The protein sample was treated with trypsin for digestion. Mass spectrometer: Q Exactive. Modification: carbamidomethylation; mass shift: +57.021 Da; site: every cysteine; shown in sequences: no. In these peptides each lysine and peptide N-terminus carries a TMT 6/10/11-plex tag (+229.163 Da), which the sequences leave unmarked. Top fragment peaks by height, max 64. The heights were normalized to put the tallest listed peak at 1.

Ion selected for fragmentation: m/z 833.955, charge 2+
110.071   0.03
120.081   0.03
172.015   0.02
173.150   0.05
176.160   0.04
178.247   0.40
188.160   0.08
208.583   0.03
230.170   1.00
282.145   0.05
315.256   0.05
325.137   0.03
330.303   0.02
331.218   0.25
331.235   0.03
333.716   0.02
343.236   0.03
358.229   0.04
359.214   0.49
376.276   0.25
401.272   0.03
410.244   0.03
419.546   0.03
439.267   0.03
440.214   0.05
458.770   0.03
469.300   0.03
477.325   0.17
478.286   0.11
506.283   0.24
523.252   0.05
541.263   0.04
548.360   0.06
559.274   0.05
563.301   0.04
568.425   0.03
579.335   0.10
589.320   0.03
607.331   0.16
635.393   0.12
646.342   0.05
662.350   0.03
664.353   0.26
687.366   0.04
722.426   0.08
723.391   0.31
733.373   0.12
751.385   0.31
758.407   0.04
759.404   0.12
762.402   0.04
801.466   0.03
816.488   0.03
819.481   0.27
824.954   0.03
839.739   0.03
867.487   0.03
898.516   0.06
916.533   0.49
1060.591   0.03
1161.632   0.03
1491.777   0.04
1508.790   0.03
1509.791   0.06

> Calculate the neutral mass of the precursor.
The expression (m/z − 1.00728) × 2 evaluates to 1665.895 Da.

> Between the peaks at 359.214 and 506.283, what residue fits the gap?
The gap is 147.069, which matches phenylalanine (F), residue mass 147.068.

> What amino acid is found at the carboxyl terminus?
K, lysine.

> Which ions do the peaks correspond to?
- y1, 376.276
- y2, 477.325
- y3, 548.360
- y4, 635.393
- y5, 722.426
- y6, 819.481
- y6^2, 410.244
- y7, 916.533
- y7^2, 458.770
- y9, 1060.591
- y10, 1161.632
- b1, 359.214
- b2, 506.283
- b3, 607.331
- b4, 664.353
- b5, 751.385
- y6-H2O, 801.466
- y7-H2O, 898.516
- b3-H2O, 589.320
- b4-H2O, 646.342
- b5-H2O, 733.373
- a1, 331.218
- a2, 478.286
- a3, 579.335
- a5, 723.391
- parent-H2O^2, 824.954
- SPP internal, 282.145
- PPSSA internal, 440.214
- PPSSAT internal, 541.263
- immonium F, 120.081
- tag ion, 230.170

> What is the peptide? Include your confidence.
  EFTGSPPSSATK: confident

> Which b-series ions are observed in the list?
b1, b2, b3, b4 and b5.